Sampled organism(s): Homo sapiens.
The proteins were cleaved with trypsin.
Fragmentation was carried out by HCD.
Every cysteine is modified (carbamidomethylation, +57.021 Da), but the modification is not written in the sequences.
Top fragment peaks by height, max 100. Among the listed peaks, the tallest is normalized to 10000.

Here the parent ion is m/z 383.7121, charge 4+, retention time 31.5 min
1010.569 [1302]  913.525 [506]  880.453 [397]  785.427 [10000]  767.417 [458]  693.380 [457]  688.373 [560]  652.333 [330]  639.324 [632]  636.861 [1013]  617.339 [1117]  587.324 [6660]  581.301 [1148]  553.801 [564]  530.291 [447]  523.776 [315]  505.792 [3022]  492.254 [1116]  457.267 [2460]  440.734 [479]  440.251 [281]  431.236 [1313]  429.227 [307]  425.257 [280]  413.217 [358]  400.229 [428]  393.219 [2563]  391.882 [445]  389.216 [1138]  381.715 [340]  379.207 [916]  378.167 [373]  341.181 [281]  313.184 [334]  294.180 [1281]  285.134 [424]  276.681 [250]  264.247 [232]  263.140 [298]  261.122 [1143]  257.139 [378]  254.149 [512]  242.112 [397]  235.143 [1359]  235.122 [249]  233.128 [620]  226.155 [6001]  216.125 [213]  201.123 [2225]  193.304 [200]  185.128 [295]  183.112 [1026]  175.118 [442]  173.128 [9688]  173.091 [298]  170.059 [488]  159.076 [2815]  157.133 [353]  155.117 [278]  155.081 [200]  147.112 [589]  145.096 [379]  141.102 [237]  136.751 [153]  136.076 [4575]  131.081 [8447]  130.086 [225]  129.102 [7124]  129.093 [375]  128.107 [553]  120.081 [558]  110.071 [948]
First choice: SATVYPKPASVHFK (high)
Calculated monoisotopic mass: 1530.8195 Da | Precursor error: -0.1 ppm | Backbone bonds with an ion: 11 of 13 | From protein: Melatonin-related receptor (GPR50, Q13585) | Observed mass: 1530.819 Da | Residues whose order the peaks leave open: S1-A2, S10-V11
Peak annotations: 785.427 is y7; 173.128 is int. TV-CO; 131.081 is a2; 129.102 is y1-H2O; 587.324 is y10 2+; 226.155 is int. PK; 136.076 is imm Y; 505.792 is y9 2+; 159.076 is b2; 393.219 is y7 2+; 457.267 is y8 2+; 201.123 is int. TV; 235.143 is int. VY-CO; 431.236 is y3; 1010.569 is y9; 294.180 is y2; 261.122 is int. YP; 389.216 is int. YPK; 617.339 is y5; 492.254 is int. PASVH; 183.112 is int. TV-H2O; 636.861 is y11 2+; 110.071 is imm H; 379.207 is prec-H2O 4+; 639.324 is int. PASVHF; 233.128 is int. YP-CO; 147.112 is y1; 688.373 is y6; 120.081 is imm F; 913.525 is y8; 767.417 is y7-H2O; 391.882 is y10 3+; 285.134 is int. HF; 242.112 is b3-H2O; 145.096 is int. AT-CO; 257.139 is int. HF-CO; 173.091 is int. AT; 263.140 is int. VY; 341.181 is b4-H2O; 130.086 is y1-NH3; 216.125 is y3 2+; 155.081 is int. AT-H2O